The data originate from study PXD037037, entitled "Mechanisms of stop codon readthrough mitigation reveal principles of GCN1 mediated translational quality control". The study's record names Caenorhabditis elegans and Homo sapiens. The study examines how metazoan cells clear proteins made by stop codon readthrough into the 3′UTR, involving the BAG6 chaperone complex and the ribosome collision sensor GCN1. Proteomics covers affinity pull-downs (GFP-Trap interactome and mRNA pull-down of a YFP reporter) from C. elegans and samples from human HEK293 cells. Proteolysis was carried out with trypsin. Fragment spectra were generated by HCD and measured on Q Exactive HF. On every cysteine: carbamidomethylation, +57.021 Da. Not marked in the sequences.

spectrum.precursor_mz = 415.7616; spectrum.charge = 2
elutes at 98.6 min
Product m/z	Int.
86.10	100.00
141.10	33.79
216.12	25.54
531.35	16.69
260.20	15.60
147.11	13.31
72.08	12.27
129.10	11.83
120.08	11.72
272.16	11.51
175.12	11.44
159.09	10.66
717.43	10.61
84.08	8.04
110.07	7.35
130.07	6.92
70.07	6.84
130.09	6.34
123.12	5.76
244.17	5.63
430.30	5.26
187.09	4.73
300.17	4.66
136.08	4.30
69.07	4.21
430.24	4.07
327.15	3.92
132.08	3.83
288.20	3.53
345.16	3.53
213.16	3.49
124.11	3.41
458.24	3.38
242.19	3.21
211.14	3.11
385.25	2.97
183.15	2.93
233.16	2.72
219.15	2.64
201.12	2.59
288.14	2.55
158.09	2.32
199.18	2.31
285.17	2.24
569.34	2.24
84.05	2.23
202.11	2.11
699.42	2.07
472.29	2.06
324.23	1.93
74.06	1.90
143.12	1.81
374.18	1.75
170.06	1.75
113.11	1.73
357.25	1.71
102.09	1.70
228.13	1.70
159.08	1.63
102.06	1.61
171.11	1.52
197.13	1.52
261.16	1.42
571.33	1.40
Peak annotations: 147.11 y1+ +K, 260.20 y2+ +L, 430.30 y4+ +GI, 531.35 y5+ +T, 717.43 y6+ +W, 300.17 b2+ +IW, 458.24 b4+ +TG, 571.33 b5+ +I, 129.10 y1-H2O+, 130.09 y1-NH3+, 242.19 y2-H2O+, 699.42 y6-H2O+, 430.24 a4+, 143.12 internal GI-CO, 159.08 internal TG, 171.11 internal GI, 272.16 internal TGI, 288.14 internal WT, 327.15 internal WTG-H2O, 345.16 internal WTG, 385.25 internal TGIL, 74.06 imm T, 84.08 imm K-NH3, 86.10 imm L/I, 159.09 imm W
Possible identities:
1. IWTGILK (confidence 99%)
Share of listed intensity explained: 55%
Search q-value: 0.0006
Protein's organism: Caenorhabditis elegans
Measured neutral mass: 829.509 Da
Stretches of unproven order: none